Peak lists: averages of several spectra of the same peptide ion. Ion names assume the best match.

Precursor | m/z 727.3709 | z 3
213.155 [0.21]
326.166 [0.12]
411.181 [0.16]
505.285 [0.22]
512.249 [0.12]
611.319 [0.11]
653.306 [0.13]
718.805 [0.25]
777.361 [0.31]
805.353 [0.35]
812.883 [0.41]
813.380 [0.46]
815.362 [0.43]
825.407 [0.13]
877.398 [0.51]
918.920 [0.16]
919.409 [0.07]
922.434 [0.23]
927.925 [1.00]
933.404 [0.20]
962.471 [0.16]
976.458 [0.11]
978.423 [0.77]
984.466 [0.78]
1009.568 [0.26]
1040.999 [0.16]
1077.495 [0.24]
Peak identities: b2 = 213.155; y4 = 512.249; y5 = 611.319; y11^2+ = 653.306; y13^2+ = 777.361; y14^2+ = 812.883; y14^2+ isotope = 813.380; y7 = 825.407; y15^2+ = 877.398; y16-H2O^2+ = 918.920; y16-NH3^2+ = 919.409; y16^2+ = 927.925; y8 = 962.471; y17^2+ = 984.466; y18^2+ = 1040.999; y9 = 1077.495
First choice: VLITEATFLDDHVDVEHAR
Est. probability: 99%
Molecular formula: C96H150N26O32
Monoisotopic mass: 2179.0909 Da
Matched intensity: 62%
Backbone bonds with an ion: 12 of 18

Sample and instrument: The analysed material came from Zea mays. Precursors were fragmented using CID.